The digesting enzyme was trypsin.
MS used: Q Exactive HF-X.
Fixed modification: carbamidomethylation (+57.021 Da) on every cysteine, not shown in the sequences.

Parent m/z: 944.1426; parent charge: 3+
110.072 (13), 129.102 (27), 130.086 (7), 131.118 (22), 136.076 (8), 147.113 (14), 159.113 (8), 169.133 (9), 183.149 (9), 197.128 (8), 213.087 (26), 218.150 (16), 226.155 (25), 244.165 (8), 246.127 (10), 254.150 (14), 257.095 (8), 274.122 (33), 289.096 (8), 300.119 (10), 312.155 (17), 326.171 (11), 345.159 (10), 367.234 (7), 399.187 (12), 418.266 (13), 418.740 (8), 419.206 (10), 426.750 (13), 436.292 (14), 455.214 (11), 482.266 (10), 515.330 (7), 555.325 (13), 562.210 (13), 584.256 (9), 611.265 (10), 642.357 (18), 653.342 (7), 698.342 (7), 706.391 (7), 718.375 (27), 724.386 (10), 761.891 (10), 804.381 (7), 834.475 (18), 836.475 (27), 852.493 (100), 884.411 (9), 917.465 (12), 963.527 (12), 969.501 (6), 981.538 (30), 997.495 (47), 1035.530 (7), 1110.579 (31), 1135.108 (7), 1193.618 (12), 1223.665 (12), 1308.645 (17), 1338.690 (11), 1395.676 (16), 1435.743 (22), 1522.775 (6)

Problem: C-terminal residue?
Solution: K = lysine.

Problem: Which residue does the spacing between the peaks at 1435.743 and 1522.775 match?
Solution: The difference is 87.032, which corresponds to serine (S), residue mass 87.032.

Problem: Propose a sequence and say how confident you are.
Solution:
#1 LCAGCPKPIPVDSPDLEEPLSHSIAK (prob. 0.99)

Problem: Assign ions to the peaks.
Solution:
852.49,y8+
997.50,b9+
274.12,b2+
1110.58,y10+
981.54,y9+
129.10,y1-H2O+
718.38,y13++
213.09,PD internal
226.16,PK internal
1435.74,y13+
642.36,y6+
312.16,PVD internal
1308.65,b12+
1395.68,b13+
218.15,y2+
147.11,y1+
436.29,PKPI internal
562.21,b5+
110.07,immonium H
426.75,y8++
555.33,y5+
418.27,y4+
1223.67,y11+
399.19,PVDS internal
917.47,y17++
963.53,y9-H2O+
1193.62,b11+
326.17,PDL internal
455.21,PDLE internal
1338.69,y12+
482.27,y9-H2O++
345.16,b3+
611.27,PVDSPD internal
246.13,a2+
761.89,y14++
300.12,DSP internal
884.41,b8+
169.13,PV-CO internal
584.26,PDLEE internal
289.10,CAG internal
197.13,PV internal
130.09,y1-NH3+
1135.11,y21++
804.38,b15++
698.34,b13++
1522.78,y14+
969.50,a9+